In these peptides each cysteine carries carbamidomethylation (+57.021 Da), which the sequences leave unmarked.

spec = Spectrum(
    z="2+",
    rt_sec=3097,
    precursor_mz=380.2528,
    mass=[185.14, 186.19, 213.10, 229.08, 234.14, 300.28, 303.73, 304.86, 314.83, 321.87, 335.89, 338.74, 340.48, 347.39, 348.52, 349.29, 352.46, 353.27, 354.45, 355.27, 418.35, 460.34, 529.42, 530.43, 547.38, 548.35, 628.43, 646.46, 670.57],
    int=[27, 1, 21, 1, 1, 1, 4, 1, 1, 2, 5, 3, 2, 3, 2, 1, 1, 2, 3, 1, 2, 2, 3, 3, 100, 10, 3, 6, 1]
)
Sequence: LVSLISK (98%)
Elemental formula: C35H66N8O10 | Calculated mass: 758.4902 Da | Mass error: +1.1 ppm | Backbone bonds with an ion: 5 of 6 | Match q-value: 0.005 | Source protein: Uncharacterized protein (mhp539, Q600B7) | Location: 1431-1437 | Observed mass: 758.491 Da
Fragment matches:
185.14,a2
213.10,b2
234.14,y2
347.39,y3
460.34,y4
529.42,y5-H2O
530.43,y5-NH3
547.38,y5
548.35,y5 iso1
628.43,y6-H2O
646.46,y6

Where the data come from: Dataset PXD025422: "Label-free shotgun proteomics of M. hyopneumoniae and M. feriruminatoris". Species listed for the study: Mesomycoplasma hyopneumoniae 232 and Mycoplasma feriruminatoris. Experimental condition: strain: 232; material: cells; medium: Hayflick medium without glucose with 0.5% sodium pyruvate; time: 48 h growth. enzyme=trypsin. The fragmentation method was CID, and the measurements were made on LTQ Orbitrap Velos. Fragment masses are of low resolution, good to about 0.5 m/z.